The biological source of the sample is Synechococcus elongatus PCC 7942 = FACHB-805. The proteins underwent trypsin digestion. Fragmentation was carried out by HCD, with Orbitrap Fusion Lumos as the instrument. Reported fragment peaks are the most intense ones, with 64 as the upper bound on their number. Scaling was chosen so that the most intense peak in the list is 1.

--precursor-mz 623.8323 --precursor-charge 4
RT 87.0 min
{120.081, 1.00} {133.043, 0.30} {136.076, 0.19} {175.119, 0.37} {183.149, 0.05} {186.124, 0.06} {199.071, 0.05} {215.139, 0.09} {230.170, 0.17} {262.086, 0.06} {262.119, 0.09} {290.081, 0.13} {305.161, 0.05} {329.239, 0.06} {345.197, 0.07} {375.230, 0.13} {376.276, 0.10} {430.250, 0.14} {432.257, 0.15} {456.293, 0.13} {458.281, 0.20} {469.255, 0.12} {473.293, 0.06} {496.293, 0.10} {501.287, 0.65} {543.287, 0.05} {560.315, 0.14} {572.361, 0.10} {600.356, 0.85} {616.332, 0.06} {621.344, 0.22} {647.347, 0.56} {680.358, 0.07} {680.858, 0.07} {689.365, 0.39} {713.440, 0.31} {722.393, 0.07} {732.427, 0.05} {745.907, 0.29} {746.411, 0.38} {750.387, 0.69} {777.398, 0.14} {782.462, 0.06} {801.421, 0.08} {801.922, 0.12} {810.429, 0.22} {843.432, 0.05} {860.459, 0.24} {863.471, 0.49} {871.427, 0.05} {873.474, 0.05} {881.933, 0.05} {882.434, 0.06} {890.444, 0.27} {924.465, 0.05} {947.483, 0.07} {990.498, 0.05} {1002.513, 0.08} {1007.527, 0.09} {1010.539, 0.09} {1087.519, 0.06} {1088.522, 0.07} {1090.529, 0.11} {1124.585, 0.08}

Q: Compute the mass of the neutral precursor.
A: 2491.300 Da [(m/z − 1.00728) × 4].

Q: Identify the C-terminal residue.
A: That is arginine (R).

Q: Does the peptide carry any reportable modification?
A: Yes, it has a TMT 6/10/11-plex tag on the N-terminus and carbamidomethylation on C6.

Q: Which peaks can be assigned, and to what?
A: 175.119 (y1 +R) | 456.293 (y4 +PAL) | 375.230 (y6²⁺ +HR) | 496.293 (y8²⁺ +LE) | 689.365 (y11²⁺ +EQE) | 745.907 (y12²⁺ +I) | 810.429 (y13²⁺ +E) | 890.444 (y14²⁺ +C(+57.02)) | 430.250 (b2 +(+229.16)-EA) | 501.287 (b3 +A) | 600.356 (b4 +V) | 713.440 (b5 +L) | 873.474 (b6 +C(+57.02)) | 1002.513 (b7 +E) | 732.427 (y6-NH3) | 616.332 (y10-NH3²⁺) | 680.358 (y11-H2O²⁺) | 680.858 (y11-NH3²⁺) | 801.421 (y13-H2O²⁺) | 801.922 (y13-NH3²⁺) | 881.933 (y14-NH3²⁺) | 473.293 (a3) | 572.361 (a4) | 262.086 (int C(+57.02)E-CO) | 290.081 (int C(+57.02)E) | 133.043 (imm C(cam)) | 230.170 (whole tag) | 882.434 (y14-NH3²⁺+i)

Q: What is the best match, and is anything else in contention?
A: (+229.16)-EAAVLC(+57.02)EIEQELEHRPALR
Reliability: 99%
Probable co-eluting peptide: (+229.16)-DIYELFNVSQGTVR [z=3] - 432.257 (y4) | 458.281 (b2) | 560.315 (y5) | 621.344 (b3) | 647.347 (y6) | 746.411 (y7) | 750.387 (b4) | 860.459 (y8) | 863.471 (b5) | 1007.527 (y9) | 1010.539 (b6) | 1124.585 (b7)